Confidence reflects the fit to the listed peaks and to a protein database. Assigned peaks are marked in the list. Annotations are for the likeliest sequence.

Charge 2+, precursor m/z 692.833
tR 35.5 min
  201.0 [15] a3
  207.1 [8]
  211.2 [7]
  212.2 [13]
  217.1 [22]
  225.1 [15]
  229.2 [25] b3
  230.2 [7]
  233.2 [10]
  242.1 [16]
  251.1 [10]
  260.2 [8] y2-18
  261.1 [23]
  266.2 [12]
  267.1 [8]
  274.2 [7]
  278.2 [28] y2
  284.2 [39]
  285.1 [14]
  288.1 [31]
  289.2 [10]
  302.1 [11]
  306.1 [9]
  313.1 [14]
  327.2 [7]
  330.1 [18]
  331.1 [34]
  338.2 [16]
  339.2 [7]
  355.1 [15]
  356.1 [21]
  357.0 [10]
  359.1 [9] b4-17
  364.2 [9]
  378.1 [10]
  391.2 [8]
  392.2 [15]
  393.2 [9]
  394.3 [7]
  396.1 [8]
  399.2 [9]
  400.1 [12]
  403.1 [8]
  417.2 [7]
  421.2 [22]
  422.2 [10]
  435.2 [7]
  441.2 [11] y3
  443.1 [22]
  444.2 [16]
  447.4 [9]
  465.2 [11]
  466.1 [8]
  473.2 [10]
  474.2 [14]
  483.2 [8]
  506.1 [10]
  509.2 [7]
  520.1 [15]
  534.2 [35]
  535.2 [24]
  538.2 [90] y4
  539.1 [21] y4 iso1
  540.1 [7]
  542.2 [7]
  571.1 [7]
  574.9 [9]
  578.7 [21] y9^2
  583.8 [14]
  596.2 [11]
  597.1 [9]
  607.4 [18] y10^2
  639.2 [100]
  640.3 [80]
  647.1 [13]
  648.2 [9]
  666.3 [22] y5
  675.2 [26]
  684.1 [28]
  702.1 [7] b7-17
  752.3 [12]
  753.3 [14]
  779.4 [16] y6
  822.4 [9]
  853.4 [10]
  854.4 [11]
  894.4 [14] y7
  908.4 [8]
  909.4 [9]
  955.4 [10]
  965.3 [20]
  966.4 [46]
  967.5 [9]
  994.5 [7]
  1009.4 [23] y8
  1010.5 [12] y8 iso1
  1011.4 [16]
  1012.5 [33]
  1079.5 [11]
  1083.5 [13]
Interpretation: GNGFDDLKPYMK (confidence 0.99)
Calculated monoisotopic mass: 1383.6493 Da | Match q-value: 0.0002 | Source protein: UDP-N-acetylmuramoylalanine--D-glutamate ligase (murD, Q03522) | Order taken from the database: G1-N2, M11-K12

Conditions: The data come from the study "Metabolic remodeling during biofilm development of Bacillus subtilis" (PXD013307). Sample species: Bacillus subtilis subsp. subtilis NCIB 3610 = ATCC 6051 = DSM 10. Proteolytic enzyme: trypsin. Fragmentation by HCD. Low-resolution MS/MS; allow 0.5 m/z on fragment masses.